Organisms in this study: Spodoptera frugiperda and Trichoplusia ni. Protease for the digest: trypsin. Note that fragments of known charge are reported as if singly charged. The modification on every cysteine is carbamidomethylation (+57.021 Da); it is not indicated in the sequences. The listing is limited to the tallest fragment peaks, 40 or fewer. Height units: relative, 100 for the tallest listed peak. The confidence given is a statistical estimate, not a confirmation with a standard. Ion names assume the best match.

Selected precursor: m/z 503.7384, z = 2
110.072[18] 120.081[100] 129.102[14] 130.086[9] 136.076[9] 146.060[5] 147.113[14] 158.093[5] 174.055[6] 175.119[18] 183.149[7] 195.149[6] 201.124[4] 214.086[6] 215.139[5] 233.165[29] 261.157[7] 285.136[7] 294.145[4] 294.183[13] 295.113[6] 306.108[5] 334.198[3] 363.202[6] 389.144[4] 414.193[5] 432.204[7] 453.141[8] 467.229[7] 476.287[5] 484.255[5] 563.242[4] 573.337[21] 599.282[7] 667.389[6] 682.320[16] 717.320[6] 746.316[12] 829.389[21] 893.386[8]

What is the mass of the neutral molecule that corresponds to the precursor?
That works out to 1005.462 Da: (m/z − 1.00728) × 2.

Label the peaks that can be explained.
imm. F 120.081
a(2) 233.165
y(6)-64 829.389
y(5)-64 682.320
y(1)-18 129.102
y(1) 147.113
y(2) 294.183
y(5) 746.316
y(1)-17 130.086
y(6) 893.386
int M(ox)DW(kyn) 453.141
y(3)-17 467.229
y(4) 599.282
b(2) 261.157
int FM(ox) 295.113
y(3) 484.255
int DW(kyn) 306.108

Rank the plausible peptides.
LFM(ox)DW(kyn)FK
Estimated probability: 90%

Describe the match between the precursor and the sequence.
Theoretical m/z 503.7388; mass error -0.7 ppm.

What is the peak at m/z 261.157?
The ion observed at m/z 261.157 is b(2). It represents the first 2 residues (LF), charge 1+.